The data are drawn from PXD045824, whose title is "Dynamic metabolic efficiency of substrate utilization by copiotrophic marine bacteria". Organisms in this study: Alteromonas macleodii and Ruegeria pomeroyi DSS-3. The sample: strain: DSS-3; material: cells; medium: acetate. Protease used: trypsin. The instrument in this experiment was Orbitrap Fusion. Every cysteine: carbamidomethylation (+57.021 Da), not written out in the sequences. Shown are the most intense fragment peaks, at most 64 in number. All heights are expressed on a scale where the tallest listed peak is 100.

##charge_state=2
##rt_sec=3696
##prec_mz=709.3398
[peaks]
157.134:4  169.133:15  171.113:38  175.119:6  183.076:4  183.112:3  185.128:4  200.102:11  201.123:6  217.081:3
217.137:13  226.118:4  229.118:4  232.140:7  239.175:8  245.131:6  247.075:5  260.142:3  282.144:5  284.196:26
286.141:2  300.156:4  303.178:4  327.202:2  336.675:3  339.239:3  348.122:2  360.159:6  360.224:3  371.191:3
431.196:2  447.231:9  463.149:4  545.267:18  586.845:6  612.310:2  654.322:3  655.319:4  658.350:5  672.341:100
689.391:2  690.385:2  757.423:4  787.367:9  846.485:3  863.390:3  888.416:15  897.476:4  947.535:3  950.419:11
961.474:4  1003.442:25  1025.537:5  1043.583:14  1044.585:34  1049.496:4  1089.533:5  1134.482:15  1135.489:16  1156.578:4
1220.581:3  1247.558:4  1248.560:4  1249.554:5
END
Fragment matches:
internal AL-CO: 157.13
b2: 171.11
y1: 175.12
internal AL: 185.13
internal DT: 217.08
internal LM-CO: 217.14
internal PQ: 226.12
y2: 232.14
internal LM: 245.13
internal MD: 247.08
b3: 284.20
y3: 303.18
y7^2+: 336.68
internal MDT: 348.12
internal LMD: 360.16
internal ALMD: 431.20
y5: 447.23
internal MDTD: 463.15
y7-NH3: 655.32
y7: 672.34
y8: 787.37
y9: 888.42
y10: 1003.44
y11: 1134.48
y11 isotope: 1135.49
y12: 1247.56
y12 isotope: 1248.56
y12 2nd isotope: 1249.55
First choice: VALMDTDPQGSAGR - very high, 99%
Elemental formula: C57H96N18O22S
Calculated mass: 1416.6667 Da
Precursor mass error: -1.2 ppm
Explained intensity: 61%
From protein: ParA family protein (SPO0461, Q5LW81)
Position in protein: 34-47
Protein's organism: Ruegeria pomeroyi
Measured neutral mass: 1416.665 Da
Order not shown by the fragments: V1-A2, P8-Q9, G10-S11